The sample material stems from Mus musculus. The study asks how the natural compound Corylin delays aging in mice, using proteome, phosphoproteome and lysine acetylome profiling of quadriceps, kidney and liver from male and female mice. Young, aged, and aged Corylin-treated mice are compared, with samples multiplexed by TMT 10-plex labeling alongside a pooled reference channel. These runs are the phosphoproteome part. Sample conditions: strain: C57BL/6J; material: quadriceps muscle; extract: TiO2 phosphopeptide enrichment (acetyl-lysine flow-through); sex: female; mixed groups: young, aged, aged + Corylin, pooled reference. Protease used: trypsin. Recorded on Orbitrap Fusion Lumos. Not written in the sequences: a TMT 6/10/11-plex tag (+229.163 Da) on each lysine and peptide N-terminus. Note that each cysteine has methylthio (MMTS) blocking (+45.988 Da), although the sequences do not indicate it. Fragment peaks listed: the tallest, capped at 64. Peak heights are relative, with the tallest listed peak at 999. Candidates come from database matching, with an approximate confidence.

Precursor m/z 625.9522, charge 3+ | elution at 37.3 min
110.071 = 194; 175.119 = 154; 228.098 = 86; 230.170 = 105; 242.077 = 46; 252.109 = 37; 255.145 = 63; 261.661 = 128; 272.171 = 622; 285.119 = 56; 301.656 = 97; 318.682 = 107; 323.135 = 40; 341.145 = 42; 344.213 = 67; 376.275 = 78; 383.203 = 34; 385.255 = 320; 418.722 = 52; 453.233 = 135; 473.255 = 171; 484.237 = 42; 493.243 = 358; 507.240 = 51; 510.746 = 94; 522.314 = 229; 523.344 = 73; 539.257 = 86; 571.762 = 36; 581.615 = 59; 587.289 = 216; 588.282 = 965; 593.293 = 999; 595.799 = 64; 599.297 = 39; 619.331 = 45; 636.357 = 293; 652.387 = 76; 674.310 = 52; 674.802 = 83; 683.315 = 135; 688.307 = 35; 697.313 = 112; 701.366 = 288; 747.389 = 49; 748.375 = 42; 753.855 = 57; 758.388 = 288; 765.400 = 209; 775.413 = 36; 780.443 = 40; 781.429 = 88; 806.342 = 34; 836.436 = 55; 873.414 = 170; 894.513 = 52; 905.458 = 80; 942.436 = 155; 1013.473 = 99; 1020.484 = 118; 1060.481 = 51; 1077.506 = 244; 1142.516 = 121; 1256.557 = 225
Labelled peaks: 175.119 is y1 +R | 272.171 is y2 +P | 385.255 is y3 +L | 522.314 is y4 +H | 261.661 is y4^2 | 636.357 is y5 +N | 318.682 is y5^2 | 765.400 is y6 +E | 383.203 is y6^2 | 836.436 is y7 +A | 418.722 is y7^2 | 344.213 is b1 +N | 473.255 is b2 +E | 588.282 is b3 +D | 701.366 is b4 +L | 758.388 is b5 +G | 873.414 is b6 +D | 255.145 is y2-NH3 | 619.331 is y5-NH3 | 747.389 is y6-H2O | 748.375 is y6-NH3 | 905.458 is y8-H3PO4 | 453.233 is y8-H3PO4^2 | 1020.484 is y9-H3PO4 | 510.746 is y9-H3PO4^2 | 1077.506 is y10-H3PO4 | 539.257 is y10-H3PO4^2 | 595.799 is y11-H3PO4^2 | 942.436 is b7-H3PO4 | 1013.473 is b8-H3PO4 | 1142.516 is b9-H3PO4 | 1256.557 is b10-H3PO4 | 697.313 is b11-H3PO4^2 | 753.855 is b12-H3PO4^2 | 593.293 is parent-H3PO4^3 | 252.109 is int. NH | 110.071 is imm H | 230.170 is tag ion
Call: NEDLGDS[+79.9663]AENHLPR (99%)
Modified residues: phosphorylation on S7
Calculated mass: 1874.8363 Da
Share of listed intensity explained: 78%
Bonds covered: 13 of 13
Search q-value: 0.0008
Taxon: Mus musculus
Observed mass: 1874.835 Da
Peptide ends: one end was not made by the enzyme
Order not fixed by the main ion series: none